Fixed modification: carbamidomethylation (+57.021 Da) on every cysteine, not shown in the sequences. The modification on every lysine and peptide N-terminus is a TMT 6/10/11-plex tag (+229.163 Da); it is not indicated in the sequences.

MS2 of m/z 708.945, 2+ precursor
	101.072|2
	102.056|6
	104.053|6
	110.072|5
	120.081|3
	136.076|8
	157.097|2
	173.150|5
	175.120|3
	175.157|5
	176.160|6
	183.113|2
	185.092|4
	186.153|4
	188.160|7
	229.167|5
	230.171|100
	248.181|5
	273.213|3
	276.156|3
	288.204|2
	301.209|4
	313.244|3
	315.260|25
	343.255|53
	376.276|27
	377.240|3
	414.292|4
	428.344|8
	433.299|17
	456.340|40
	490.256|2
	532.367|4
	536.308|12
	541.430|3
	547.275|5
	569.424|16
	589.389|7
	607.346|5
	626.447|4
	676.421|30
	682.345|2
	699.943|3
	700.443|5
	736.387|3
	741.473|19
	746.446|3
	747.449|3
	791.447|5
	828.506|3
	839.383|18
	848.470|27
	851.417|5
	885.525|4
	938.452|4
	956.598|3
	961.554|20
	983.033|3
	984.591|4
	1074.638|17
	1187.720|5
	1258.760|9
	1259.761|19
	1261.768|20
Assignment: IILGDSGVGK (low) or LLIGDSGVGK (low)
The I/L forms fit the peaks equally well.
Observed mass: 1415.875 Da
Identified fragments, taking the likeliest candidate:
	101.072|2 = ?
	102.056|6 = ?
	104.053|6 = ?
	110.072|5 = ?
	120.081|3 = ?
	136.076|8 = ?
	157.097|2 = GV internal
	173.150|5 = ?
	175.120|3 = ?
	175.157|5 = ?
	176.160|6 = ?
	183.113|2 = ?
	185.092|4 = ?
	186.153|4 = ?
	188.160|7 = ?
	229.167|5 = ?
	230.171|100 = tag ion
	248.181|5 = ?
	273.213|3 = ?
	276.156|3 = ?
	288.204|2 = ?
	301.209|4 = ?
	313.244|3 = ?
	315.260|25 = a1
	343.255|53 = b1
	376.276|27 = y1
	377.240|3 = ?
	414.292|4 = ?
	428.344|8 = a2
	433.299|17 = y2
	456.340|40 = b2
	490.256|2 = ?
	532.367|4 = y3
	536.308|12 = ?
	541.430|3 = a3
	547.275|5 = ?
	569.424|16 = b3
	589.389|7 = y4
	607.346|5 = ?
	626.447|4 = b4
	676.421|30 = y5
	682.345|2 = ?
	699.943|3 = p-H2O 2+
	700.443|5 = p-H2O 2+ M+1
	736.387|3 = ?
	741.473|19 = b5
	746.446|3 = ?
	747.449|3 = ?
	791.447|5 = y6
	828.506|3 = b6
	839.383|18 = ?
	848.470|27 = y7
	851.417|5 = ?
	885.525|4 = b7
	938.452|4 = ?
	956.598|3 = a8
	961.554|20 = y8
	983.033|3 = ?
	984.591|4 = b8
	1074.638|17 = y9
	1187.720|5 = ?
	1258.760|9 = ?
	1259.761|19 = ?
	1261.768|20 = ?

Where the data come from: The biological material was derived from Oreochromis niloticus niloticus. The sample: fraction: 5. Proteins were proteolysed with trypsin. Setup: Q Exactive, HCD.